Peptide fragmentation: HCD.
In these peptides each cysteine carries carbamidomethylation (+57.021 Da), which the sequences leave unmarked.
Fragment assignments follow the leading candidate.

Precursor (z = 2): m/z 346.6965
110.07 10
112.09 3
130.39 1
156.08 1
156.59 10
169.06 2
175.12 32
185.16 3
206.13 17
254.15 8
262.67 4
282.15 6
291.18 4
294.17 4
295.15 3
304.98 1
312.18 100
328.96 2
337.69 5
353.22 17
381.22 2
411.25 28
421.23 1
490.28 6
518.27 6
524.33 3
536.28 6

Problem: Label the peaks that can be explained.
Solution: {"imm H": 110.07, "imm R-NH3": 112.09, "b2": 169.06, "y1": 175.12, "a3": 254.15, "y4++": 262.67, "b3": 282.15, "y5++": 291.18, "y2-H2O": 294.17, "y2-NH3": 295.15, "y2": 312.18, "parent-H2O++": 337.69, "a4": 353.22, "b4": 381.22, "y3": 411.25, "a5": 490.28, "b5": 518.27, "y4": 524.33}

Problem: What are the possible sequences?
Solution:
- (-17.03)-QGLVHR (confident, 99%)